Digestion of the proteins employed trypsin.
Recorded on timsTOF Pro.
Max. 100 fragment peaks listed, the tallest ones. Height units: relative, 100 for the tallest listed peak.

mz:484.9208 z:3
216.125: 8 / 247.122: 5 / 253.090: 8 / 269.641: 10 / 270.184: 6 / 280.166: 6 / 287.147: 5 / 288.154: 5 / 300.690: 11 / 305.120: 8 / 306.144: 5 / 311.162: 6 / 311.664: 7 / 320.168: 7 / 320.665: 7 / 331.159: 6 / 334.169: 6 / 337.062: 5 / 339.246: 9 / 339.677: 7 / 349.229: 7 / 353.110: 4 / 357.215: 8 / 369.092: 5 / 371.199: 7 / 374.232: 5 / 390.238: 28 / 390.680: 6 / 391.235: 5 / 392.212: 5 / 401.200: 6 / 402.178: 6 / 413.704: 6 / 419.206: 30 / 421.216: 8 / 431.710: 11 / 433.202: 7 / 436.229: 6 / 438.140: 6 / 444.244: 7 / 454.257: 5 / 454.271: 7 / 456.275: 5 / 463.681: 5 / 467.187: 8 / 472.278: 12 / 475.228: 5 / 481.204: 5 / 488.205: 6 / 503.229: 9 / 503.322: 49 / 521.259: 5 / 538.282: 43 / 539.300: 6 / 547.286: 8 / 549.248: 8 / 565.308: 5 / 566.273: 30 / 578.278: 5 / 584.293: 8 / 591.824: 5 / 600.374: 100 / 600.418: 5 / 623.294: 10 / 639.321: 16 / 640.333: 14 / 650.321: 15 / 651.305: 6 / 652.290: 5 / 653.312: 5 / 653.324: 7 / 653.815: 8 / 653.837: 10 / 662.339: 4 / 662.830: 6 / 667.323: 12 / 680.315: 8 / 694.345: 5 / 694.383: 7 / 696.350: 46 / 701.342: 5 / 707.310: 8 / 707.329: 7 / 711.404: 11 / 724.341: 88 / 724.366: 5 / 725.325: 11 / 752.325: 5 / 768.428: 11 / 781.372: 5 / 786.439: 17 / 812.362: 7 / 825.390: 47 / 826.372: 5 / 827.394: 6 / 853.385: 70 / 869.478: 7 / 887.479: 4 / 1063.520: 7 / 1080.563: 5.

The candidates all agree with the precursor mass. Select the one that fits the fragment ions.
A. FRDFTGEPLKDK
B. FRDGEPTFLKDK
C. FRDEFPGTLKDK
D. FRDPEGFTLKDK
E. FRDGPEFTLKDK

Option: A; peptide: FRDFTGEPLKDK. The matched b and y ions number 15 for A, 5 for B, 5 for C, 5 for D and 6 for E.

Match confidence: high, 99%
What each peak is: y3 at 390.238; y4 at 503.322; y5 at 600.374; y5++ at 300.690; y7 at 786.439; y8 at 887.479; y8++ at 444.244; b3 at 419.206; b4 at 566.273; b5 at 667.323; b5++ at 334.169; b6 at 724.341; b7 at 853.385; b9 at 1063.520; b11++ at 653.815; y6-H2O at 711.404; y7-H2O at 768.428; y8-H2O at 869.478; b2-NH3 at 287.147; b3-H2O at 401.200; b3-NH3 at 402.178; b4-NH3 at 549.248; b6-NH3 at 707.310; a4 at 538.282; a6 at 696.350; a7 at 825.390; internal FTG at 306.144; internal LKD at 357.215